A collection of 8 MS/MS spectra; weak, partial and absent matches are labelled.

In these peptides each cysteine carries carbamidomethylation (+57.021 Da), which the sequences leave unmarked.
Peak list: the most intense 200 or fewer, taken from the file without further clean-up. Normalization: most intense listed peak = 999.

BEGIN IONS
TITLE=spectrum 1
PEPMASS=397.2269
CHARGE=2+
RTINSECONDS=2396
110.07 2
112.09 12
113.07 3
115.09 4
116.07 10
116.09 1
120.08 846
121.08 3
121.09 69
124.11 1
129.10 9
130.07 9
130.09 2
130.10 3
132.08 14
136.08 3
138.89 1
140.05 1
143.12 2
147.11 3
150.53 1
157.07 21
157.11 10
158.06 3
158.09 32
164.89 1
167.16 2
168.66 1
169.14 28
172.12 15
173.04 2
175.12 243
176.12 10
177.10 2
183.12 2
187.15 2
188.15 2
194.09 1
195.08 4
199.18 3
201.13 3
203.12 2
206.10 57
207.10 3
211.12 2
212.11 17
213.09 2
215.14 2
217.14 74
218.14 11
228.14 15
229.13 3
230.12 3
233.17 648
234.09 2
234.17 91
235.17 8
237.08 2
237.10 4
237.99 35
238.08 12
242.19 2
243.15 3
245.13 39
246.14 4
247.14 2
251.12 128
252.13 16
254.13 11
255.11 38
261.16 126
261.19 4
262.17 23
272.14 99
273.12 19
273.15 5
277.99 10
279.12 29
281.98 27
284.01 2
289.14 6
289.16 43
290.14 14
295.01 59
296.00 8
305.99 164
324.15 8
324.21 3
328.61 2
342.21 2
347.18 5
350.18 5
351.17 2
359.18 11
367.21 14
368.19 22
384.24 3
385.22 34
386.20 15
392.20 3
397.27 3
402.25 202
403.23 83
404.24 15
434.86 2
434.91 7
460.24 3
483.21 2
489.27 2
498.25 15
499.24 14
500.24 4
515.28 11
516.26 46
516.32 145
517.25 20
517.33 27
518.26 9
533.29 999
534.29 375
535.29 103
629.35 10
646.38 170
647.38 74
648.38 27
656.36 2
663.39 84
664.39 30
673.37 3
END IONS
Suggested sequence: FLMLNR
Assignment confidence: 99%
Modified residues: none; Order not fixed by the main ion series: none
Explained peaks: {"175.12": "y1", "289.16": "y2", "402.25": "y3", "533.29": "y4", "646.38": "y5", "261.16": "b2", "392.20": "b3", "157.11": "y1-18", "158.09": "y1-17", "272.14": "y2-17", "384.24": "y3-18", "385.22": "y3-17", "515.28": "y4-18", "516.26": "y4-17", "629.35": "y5-17", "243.15": "b2-18", "233.17": "a2", "217.14": "internal LM-28", "228.14": "internal LN", "245.13": "internal LM", "359.18": "internal MLN", "112.09": "Imm-R-17", "120.08": "Imm-F", "121.09": "Imm-F M+1", "176.12": "y1 M+1", "218.14": "internal LM-28 M+1", "234.17": "a2 M+1", "235.17": "a2 M+2", "246.14": "internal LM M+1", "262.17": "b2 M+1", "534.29": "y4 M+1", "535.29": "y4 M+2", "647.38": "y5 M+1", "648.38": "y5 M+2"}

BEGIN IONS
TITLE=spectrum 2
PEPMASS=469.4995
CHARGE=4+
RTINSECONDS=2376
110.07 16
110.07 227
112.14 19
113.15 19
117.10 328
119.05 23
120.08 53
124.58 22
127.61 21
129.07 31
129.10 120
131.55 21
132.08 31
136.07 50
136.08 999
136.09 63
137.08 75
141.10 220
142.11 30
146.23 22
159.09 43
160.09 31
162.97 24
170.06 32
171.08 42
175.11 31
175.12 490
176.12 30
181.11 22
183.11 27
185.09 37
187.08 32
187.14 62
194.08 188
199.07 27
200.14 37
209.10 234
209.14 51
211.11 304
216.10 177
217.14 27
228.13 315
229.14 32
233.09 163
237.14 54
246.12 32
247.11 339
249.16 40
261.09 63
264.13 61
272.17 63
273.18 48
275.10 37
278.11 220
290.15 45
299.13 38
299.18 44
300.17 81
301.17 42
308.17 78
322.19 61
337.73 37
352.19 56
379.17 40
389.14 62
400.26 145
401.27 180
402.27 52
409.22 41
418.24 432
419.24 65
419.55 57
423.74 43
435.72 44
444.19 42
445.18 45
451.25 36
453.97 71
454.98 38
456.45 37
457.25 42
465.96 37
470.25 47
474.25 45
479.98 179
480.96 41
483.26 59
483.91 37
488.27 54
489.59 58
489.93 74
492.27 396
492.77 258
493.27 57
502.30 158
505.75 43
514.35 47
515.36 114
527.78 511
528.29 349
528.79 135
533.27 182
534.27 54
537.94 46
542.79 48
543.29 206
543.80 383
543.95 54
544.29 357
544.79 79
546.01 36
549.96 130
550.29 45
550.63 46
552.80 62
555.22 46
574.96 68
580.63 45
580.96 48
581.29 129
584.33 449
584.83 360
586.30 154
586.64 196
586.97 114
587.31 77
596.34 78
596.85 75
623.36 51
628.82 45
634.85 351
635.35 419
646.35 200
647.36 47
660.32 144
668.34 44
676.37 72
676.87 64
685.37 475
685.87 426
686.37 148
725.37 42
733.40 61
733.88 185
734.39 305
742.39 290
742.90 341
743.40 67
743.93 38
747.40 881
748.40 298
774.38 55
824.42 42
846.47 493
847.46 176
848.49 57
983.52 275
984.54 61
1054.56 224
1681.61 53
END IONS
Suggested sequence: VQYNTTIAHVTLDKDR via the M+1 peak
Assignment confidence: 90%
Modified residues: none; Order not fixed by the main ion series: V1-Q2
Explained peaks: {"175.12": "y1", "290.15": "y2", "418.24": "y3", "533.27": "y4", "646.35": "y5", "747.40": "y6", "846.47": "y7", "423.74": "y7(2+)", "983.52": "y8", "492.27": "y8(2+)", "1054.56": "y9", "527.78": "y9(2+)", "352.19": "y9(3+)", "584.33": "y10(2+)", "634.85": "y11(2+)", "685.37": "y12(2+)", "457.25": "y12(3+)", "742.39": "y13(2+)", "228.13": "b2", "483.26": "y8-18(2+)", "676.37": "y12-18(2+)", "733.40": "y13-18(2+)", "733.88": "y13-17(2+)", "211.11": "b2-17", "200.14": "a2", "181.11": "internal AH-28", "209.10": "internal AH", "209.14": "internal HV-28", "216.10": "internal NT", "237.14": "internal HV", "278.11": "internal YN", "308.17": "internal AHV", "322.19": "internal IAH", "110.07": "Imm-H", "136.08": "Imm-Y", "137.08": "Imm-Y M+1", "176.12": "y1 M+1", "229.14": "b2 M+1", "419.24": "y3 M+1", "492.77": "y8(2+) M+1", "493.27": "y8(2+) M+2", "534.27": "y4 M+1", "584.83": "y10(2+) M+1", "635.35": "y11(2+) M+1", "647.36": "y5 M+1", "676.87": "y12-18(2+) M+1", "685.87": "y12(2+) M+1", "686.37": "y12(2+) M+2", "734.39": "y13-17(2+) M+1", "742.90": "y13(2+) M+1", "743.40": "y13(2+) M+2", "748.40": "y6 M+1"}

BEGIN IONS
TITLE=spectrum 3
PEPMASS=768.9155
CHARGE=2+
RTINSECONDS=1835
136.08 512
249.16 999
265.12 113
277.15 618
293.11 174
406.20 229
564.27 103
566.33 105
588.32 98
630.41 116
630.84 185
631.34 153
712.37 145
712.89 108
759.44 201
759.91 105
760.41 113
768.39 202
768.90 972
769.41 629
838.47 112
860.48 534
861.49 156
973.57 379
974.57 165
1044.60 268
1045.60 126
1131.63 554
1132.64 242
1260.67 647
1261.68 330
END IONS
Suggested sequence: LYESALTENQKLK
Assignment confidence: 99%
Modified residues: none; Order not fixed by the main ion series: E8-K13
Explained peaks: {"759.44": "y6", "860.48": "y7", "973.57": "y8", "1044.60": "y9", "1131.63": "y10", "566.33": "y10(2+)", "1260.67": "y11", "630.84": "y11(2+)", "712.37": "y12(2+)", "277.15": "b2", "406.20": "b3", "564.27": "b5", "249.16": "a2", "759.91": "parent-18(2+)", "760.41": "parent-17(2+)", "265.12": "internal YE-28", "293.11": "internal YE", "136.08": "Imm-Y", "861.49": "y7 M+1", "974.57": "y8 M+1", "1045.60": "y9 M+1", "1132.64": "y10 M+1", "1261.68": "y11 M+1"}

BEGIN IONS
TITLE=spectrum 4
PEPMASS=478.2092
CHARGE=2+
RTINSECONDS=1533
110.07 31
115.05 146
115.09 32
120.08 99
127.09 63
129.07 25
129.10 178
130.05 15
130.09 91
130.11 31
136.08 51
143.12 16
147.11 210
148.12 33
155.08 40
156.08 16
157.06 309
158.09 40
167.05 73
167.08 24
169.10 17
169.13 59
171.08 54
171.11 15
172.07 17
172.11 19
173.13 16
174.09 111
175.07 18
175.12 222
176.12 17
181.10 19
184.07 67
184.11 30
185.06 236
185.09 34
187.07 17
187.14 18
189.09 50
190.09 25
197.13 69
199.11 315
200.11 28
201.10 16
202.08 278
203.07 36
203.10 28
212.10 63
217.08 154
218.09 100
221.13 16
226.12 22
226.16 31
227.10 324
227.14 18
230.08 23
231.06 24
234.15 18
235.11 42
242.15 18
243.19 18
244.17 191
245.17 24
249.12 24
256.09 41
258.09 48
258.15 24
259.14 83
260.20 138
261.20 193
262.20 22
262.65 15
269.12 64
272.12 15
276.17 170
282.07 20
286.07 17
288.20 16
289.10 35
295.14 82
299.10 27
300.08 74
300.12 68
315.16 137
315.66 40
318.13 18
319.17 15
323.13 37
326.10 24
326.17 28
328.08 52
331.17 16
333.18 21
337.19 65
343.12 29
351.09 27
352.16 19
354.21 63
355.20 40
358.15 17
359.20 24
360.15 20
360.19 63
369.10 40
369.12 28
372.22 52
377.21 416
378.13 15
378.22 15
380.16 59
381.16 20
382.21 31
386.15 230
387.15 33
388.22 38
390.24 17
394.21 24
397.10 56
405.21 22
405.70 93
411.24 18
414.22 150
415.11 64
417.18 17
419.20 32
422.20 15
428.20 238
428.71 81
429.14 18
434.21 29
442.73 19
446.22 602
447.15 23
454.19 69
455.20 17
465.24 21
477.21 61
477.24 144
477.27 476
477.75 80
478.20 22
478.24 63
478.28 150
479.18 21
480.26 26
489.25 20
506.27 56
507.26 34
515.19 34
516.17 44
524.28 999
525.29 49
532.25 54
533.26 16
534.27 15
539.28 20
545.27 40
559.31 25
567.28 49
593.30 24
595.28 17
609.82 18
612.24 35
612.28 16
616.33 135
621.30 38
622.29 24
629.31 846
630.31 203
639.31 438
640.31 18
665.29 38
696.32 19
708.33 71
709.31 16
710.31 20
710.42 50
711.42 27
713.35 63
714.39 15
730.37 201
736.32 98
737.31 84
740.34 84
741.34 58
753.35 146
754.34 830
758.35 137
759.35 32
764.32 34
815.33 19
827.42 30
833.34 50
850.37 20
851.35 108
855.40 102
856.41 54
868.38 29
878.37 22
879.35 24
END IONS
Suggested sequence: SNN[+0.9840]DFTTR
Assignment confidence: 99%
Modified residues: deamidation on N3; Order not fixed by the main ion series: none
Explained peaks: {"175.12": "y1", "276.17": "y2", "377.21": "y3", "524.28": "y4", "262.65": "y4(2+)", "639.31": "y5", "754.34": "y6", "868.38": "y7", "202.08": "b2", "158.09": "y1-17", "259.14": "y2-17", "359.20": "y3-18", "360.19": "y3-17", "506.27": "y4-18", "507.26": "y4-17", "621.30": "y5-18", "622.29": "y5-17", "736.32": "y6-18", "737.31": "y6-17", "850.37": "y7-18", "851.35": "y7-17", "184.07": "b2-18", "185.06": "b2-17", "299.10": "b3-18", "300.08": "b3-17", "415.11": "b4-17", "174.09": "a2", "378.13": "internal N[+0.9840]DF", "479.18": "internal N[+0.9840]DFT", "120.08": "Imm-F", "176.12": "y1 M+1", "378.22": "y3 M+1", "525.29": "y4 M+1", "640.31": "y5 M+1"}

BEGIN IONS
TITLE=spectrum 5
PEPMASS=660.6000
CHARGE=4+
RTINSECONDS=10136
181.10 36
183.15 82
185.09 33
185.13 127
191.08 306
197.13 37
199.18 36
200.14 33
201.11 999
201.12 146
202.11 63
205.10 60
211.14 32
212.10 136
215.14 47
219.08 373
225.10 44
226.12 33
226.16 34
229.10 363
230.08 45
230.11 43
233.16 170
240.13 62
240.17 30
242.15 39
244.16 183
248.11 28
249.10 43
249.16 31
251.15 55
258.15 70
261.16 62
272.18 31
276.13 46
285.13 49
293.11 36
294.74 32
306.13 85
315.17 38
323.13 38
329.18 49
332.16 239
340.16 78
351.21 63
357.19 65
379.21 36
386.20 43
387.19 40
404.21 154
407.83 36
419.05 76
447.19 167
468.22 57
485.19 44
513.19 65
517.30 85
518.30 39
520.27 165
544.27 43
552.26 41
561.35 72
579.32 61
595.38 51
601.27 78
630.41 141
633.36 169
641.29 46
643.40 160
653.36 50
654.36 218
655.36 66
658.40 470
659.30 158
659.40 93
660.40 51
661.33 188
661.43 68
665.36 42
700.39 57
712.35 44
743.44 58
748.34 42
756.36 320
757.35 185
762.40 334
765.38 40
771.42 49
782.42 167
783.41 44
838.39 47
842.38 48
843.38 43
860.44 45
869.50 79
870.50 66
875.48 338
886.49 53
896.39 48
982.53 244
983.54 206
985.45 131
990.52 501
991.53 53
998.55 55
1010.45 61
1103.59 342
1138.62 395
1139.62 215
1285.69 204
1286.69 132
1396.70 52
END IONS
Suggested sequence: PMPPRPPLPN[+0.9840]QQFGVSLQHLQEK
Assignment confidence: 55%
Runners-up: PMPPRPPLPNQ[+0.9840]QFGVSLQHLQEK, probability 15%; PMPPRPPLPNQQ[+0.9840]FGVSLQHLQEK, probability 15%
Explained peaks for the leading candidate: {"404.21": "y3", "517.30": "y4", "654.36": "y5", "782.42": "y6", "982.53": "y8", "1138.62": "y10", "1285.69": "y11", "771.42": "y13(2+)", "229.10": "b2", "886.49": "b8", "258.15": "y2-18", "386.20": "y3-18", "387.19": "y3-17", "765.38": "y6-17", "1396.70": "y12-17", "762.40": "y13-18(2+)", "201.11": "a2", "329.18": "internal SLQ", "351.21": "internal PPR", "379.21": "internal LQH", "520.27": "internal PPLPN[+0.9840]", "561.35": "internal PRPPL", "658.40": "internal PPRPPL", "202.11": "a2 M+1", "518.30": "y4 M+1", "655.36": "y5 M+1", "783.41": "y6 M+1", "983.54": "y8 M+1", "1139.62": "y10 M+1"}

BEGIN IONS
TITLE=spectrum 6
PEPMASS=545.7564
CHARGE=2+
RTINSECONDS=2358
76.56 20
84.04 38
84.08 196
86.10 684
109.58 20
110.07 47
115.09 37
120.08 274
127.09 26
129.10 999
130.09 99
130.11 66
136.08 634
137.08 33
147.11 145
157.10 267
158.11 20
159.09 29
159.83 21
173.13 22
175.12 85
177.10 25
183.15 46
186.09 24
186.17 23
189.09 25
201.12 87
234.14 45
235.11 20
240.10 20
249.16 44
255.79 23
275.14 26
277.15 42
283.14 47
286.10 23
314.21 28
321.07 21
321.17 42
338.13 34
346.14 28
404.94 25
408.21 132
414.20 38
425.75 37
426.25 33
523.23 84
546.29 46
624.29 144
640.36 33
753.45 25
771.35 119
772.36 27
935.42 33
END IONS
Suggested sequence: [+43.0058]-IYFTDSSSK
Assignment confidence: 99%
Modified residues: carbamylation on the N-terminus; Order not fixed by the main ion series: none
Explained peaks: {"147.11": "y1", "234.14": "y2", "321.17": "y3", "408.21": "y4", "523.23": "y5", "624.29": "y6", "771.35": "y7", "157.10": "b1", "130.09": "y1-17", "129.10": "a1", "84.08": "Imm-K-17", "86.10": "Imm-L/I", "120.08": "Imm-F", "136.08": "Imm-Y", "130.11": "a1 M+1", "137.08": "Imm-Y M+1", "772.36": "y7 M+1"}

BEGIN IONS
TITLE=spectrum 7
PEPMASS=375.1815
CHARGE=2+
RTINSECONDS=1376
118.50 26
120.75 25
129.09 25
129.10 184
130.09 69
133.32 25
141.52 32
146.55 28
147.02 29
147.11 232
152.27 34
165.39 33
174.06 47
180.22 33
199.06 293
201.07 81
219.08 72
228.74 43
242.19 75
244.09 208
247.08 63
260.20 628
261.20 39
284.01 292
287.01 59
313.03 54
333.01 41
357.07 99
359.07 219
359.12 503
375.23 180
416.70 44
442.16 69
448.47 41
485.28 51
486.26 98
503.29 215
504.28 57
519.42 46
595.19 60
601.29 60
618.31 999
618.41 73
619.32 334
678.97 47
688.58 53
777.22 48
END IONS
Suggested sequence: MDQDLK
Assignment confidence: 95%
Modified residues: none; Order not fixed by the main ion series: Q3-D4
Explained peaks: {"147.11": "y1", "260.20": "y2", "503.29": "y4", "618.31": "y5", "247.08": "b2", "129.10": "y1-18", "130.09": "y1-17", "242.19": "y2-18", "485.28": "y4-18", "486.26": "y4-17", "601.29": "y5-17", "219.08": "a2", "244.09": "internal DQ", "359.12": "internal DQD", "261.20": "y2 M+1", "619.32": "y5 M+1"}

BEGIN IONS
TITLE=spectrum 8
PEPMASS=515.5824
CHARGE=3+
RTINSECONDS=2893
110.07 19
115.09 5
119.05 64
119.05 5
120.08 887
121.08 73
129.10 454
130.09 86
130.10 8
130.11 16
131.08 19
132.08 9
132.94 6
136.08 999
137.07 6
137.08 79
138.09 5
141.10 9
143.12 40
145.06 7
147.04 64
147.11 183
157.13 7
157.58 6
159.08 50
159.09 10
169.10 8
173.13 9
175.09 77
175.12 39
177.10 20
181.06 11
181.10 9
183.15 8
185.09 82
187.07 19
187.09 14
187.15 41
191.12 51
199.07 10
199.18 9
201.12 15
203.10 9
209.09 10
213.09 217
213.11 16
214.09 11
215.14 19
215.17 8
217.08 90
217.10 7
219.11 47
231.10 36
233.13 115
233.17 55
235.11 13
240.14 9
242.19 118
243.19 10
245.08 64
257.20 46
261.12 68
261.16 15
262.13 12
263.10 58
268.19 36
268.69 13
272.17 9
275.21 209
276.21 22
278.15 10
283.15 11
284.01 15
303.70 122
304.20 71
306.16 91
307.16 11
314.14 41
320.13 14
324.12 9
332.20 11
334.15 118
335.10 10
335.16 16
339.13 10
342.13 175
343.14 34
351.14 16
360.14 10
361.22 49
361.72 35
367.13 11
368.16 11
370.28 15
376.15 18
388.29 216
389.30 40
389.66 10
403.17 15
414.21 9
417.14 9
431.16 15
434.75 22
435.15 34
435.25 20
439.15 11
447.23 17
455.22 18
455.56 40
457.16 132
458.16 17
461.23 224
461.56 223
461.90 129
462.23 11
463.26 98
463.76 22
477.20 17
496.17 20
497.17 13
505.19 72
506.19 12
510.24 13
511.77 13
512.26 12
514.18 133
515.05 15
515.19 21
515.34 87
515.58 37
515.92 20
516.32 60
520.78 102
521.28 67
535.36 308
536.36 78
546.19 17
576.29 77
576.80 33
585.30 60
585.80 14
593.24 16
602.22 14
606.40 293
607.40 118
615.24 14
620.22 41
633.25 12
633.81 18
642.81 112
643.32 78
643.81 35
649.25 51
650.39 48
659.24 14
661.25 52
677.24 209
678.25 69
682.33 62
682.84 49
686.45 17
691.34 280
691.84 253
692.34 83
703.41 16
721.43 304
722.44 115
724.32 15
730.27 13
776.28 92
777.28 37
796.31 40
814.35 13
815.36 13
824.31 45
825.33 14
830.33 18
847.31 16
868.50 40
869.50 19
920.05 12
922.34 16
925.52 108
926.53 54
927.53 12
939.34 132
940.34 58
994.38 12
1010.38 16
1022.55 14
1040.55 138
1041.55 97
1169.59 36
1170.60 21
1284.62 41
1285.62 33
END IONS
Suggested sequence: YPDEN[+0.9840]GFDAFLKK
Assignment confidence: 99%
Modified residues: deamidation on N5; Order not fixed by the main ion series: none
Explained peaks: {"147.11": "y1", "275.21": "y2", "388.29": "y3", "535.36": "y4", "268.19": "y4(2+)", "606.40": "y5", "303.70": "y5(2+)", "721.43": "y6", "361.22": "y6(2+)", "868.50": "y7", "434.75": "y7(2+)", "925.52": "y8", "463.26": "y8(2+)", "1040.55": "y9", "520.78": "y9(2+)", "1169.59": "y10", "585.30": "y10(2+)", "1284.62": "y11", "642.81": "y11(2+)", "691.34": "y12(2+)", "461.23": "y12(3+)", "261.12": "b2", "376.15": "b3", "505.19": "b4", "620.22": "b5", "677.24": "b6", "824.31": "b7", "939.34": "b8", "1010.38": "b9", "129.10": "y1-18", "130.09": "y1-17", "257.20": "y2-18", "370.28": "y3-18", "511.77": "y9-18(2+)", "512.26": "y9-17(2+)", "576.29": "y10-18(2+)", "633.81": "y11-18(2+)", "682.33": "y12-18(2+)", "659.24": "b6-18", "233.13": "a2", "477.20": "a4", "649.25": "a6", "796.31": "a7", "515.58": "parent(3+)", "159.08": "internal DA-28", "185.09": "internal PD-28", "187.07": "internal DA", "191.12": "internal AF-28", "213.09": "internal PD", "217.08": "internal DE-28", "219.11": "internal AF", "233.17": "internal FL-28", "235.11": "internal FD-28", "242.19": "internal LK", "245.08": "internal DE", "261.16": "internal FL", "263.10": "internal FD", "320.13": "internal N[+0.9840]GF", "324.12": "internal PDE-18", "342.13": "internal PDE", "435.15": "internal N[+0.9840]GFD", "447.23": "internal DAFL", "457.16": "internal PDEN[+0.9840]", "514.18": "internal PDEN[+0.9840]G", "661.25": "internal PDEN[+0.9840]GF", "120.08": "Imm-F", "136.08": "Imm-Y", "121.08": "Imm-F M+1", "130.11": "y1-18 M+1", "137.08": "Imm-Y M+1", "214.09": "internal PD M+1", "243.19": "internal LK M+1", "262.13": "b2 M+1", "268.69": "y4(2+) M+1", "276.21": "y2 M+1", "304.20": "y5(2+) M+1", "343.14": "internal PDE M+1", "361.72": "y6(2+) M+1", "389.30": "y3 M+1", "435.25": "y7(2+) M+1", "458.16": "internal PDEN[+0.9840] M+1", "461.56": "y12(3+) M+1", "461.90": "y12(3+) M+2", "462.23": "y12(3+) M+3", "463.76": "y8(2+) M+1", "506.19": "b4 M+1", "515.19": "internal PDEN[+0.9840]G M+1", "521.28": "y9(2+) M+1", "536.36": "y4 M+1", "576.80": "y10-18(2+) M+1", "585.80": "y10(2+) M+1", "607.40": "y5 M+1", "643.32": "y11(2+) M+1", "678.25": "b6 M+1", "682.84": "y12-18(2+) M+1", "691.84": "y12(2+) M+1", "692.34": "y12(2+) M+2", "722.44": "y6 M+1", "869.50": "y7 M+1", "926.53": "y8 M+1", "927.53": "y8 M+2", "940.34": "b8 M+1", "1041.55": "y9 M+1", "1170.60": "y10 M+1", "1285.62": "y11 M+1"}

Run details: Source species: Homo sapiens. The peptides come from proteins digested with trypsin. Fragmentation used: HCD.